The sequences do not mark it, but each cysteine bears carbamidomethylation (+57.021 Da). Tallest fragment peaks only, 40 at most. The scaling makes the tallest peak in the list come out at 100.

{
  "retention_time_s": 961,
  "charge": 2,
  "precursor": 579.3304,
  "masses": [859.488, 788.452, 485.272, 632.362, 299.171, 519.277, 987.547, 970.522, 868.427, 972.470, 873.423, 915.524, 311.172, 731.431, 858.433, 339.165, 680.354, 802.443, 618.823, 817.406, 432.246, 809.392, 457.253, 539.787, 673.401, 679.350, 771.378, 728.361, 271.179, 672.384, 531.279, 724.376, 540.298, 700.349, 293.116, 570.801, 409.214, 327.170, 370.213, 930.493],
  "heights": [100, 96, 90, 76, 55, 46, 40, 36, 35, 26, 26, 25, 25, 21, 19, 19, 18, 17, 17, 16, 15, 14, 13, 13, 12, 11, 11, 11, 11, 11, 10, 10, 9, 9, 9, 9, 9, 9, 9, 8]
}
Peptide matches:
- AVQAGVLSGEVK - 0.99
Mods: none
Elemental formula: C50H88N14O17
Error: +0.9 ppm
Intensity explained: 58%
Cleavages seen: 7 of 11
Taxon: Myxococcus xanthus
Measured neutral mass: 1156.646 Da
Peak identities: 271.179 (a3) | 299.171 (b3) | 370.213 (b4) | 432.246 (y4) | 485.272 (y10-18^2) | 519.277 (y5) | 632.362 (y6) | 731.431 (y7) | 788.452 (y8) | 859.488 (y9) | 970.522 (y10-17) | 987.547 (y10)

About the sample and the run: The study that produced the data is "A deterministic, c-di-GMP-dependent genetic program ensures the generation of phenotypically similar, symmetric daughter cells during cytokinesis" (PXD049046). organism=Myxococcus xanthus. Protease for the digest: trypsin. Spectra from Orbitrap Exploris 480, fragmentation method HCD.